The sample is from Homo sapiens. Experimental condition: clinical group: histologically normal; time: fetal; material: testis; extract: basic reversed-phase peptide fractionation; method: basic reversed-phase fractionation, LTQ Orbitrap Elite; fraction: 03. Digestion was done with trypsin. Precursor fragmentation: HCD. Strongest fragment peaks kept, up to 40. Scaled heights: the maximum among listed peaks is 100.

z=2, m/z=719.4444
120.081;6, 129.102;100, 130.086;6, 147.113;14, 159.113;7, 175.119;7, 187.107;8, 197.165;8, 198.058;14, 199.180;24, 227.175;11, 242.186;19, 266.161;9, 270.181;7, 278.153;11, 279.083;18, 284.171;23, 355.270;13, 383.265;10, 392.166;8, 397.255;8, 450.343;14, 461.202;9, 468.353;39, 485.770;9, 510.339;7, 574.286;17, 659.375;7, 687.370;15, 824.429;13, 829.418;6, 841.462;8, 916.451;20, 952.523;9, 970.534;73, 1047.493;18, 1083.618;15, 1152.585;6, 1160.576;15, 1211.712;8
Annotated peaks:
147.113  y1
284.171  y2
397.255  y3
510.339  y4
970.534  y8
485.770  y8++
1083.618  y9
1211.712  y10
227.175  b2
355.270  b3
468.353  b4
129.102  y1-H2O
130.086  y1-NH3
266.161  y2-H2O
952.523  y8-H2O
450.343  b4-H2O
199.180  a2
242.186  internal-LK
461.202  internal-PSFE
574.286  internal-PSFEL
687.370  internal-PSFELL
120.081  imm F
Potential peptides:
  ILKLPSFELLHK 99%
Mods: none
Share of listed intensity explained: 70%
Measured neutral mass: 1436.874 Da
Residues whose order the peaks leave open: P5-E8